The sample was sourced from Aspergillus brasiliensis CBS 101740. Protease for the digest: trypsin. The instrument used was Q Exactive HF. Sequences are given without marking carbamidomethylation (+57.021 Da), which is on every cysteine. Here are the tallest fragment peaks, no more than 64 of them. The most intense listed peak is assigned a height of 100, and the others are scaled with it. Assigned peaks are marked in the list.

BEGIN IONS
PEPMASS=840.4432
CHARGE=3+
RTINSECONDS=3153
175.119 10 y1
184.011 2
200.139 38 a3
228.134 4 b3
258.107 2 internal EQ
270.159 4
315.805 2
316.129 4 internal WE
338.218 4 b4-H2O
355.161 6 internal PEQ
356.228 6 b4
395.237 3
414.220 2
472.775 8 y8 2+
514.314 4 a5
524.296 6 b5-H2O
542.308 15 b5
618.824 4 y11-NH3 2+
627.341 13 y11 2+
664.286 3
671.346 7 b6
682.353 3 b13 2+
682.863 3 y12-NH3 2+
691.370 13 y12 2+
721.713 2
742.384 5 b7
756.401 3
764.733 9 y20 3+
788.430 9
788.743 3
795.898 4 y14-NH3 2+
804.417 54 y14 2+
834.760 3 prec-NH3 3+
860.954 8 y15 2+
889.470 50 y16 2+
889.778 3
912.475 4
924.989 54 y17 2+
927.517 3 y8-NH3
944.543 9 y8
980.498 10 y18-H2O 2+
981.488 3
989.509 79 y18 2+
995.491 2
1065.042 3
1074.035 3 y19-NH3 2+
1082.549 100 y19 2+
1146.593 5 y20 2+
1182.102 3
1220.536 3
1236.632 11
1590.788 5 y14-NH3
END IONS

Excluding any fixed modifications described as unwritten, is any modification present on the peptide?
No modifications to list.

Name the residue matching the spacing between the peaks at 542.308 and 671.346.
Gap 129.038: glutamate (E), residue mass 129.043.

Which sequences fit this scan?
GVAKWEAGLPEQPPDRPFAGLQR, 99%